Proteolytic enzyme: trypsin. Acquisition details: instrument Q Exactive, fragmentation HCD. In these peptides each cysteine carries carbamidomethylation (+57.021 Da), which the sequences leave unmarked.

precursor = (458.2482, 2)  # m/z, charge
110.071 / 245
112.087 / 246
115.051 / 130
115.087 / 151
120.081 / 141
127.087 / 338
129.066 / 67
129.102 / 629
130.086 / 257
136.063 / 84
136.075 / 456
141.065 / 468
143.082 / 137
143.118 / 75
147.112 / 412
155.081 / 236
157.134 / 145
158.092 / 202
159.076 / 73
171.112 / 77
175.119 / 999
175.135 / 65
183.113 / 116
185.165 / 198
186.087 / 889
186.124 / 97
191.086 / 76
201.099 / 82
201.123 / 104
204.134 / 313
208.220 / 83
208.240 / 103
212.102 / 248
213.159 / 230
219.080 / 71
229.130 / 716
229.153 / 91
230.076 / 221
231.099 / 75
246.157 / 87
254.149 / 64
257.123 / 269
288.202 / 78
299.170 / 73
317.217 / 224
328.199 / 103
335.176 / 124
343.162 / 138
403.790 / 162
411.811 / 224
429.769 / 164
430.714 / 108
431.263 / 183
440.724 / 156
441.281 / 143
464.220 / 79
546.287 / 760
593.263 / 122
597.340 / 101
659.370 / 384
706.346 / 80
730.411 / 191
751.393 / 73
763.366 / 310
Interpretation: GGAAIDNLGK
Confidence in the match: very strong, 99%
Modifications: none
Molecular formula: C38H66N12O14
Calculated monoisotopic mass: 914.4821 Da
Mass error: -0.3 ppm
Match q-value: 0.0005
Precursor neutral mass: 914.482 Da
Order not fixed by the main ion series: none
Ion assignments:
b2	115.051
y1-H2O	129.102
y1-NH3	130.086
y1	147.112
a3	158.092
b3	186.087
y2-H2O	186.124
y2	204.134
a4	229.130
b4	257.123
y3	317.217
internal IDN	343.162
y4	431.263
y5	546.287
y6	659.370
y7	730.411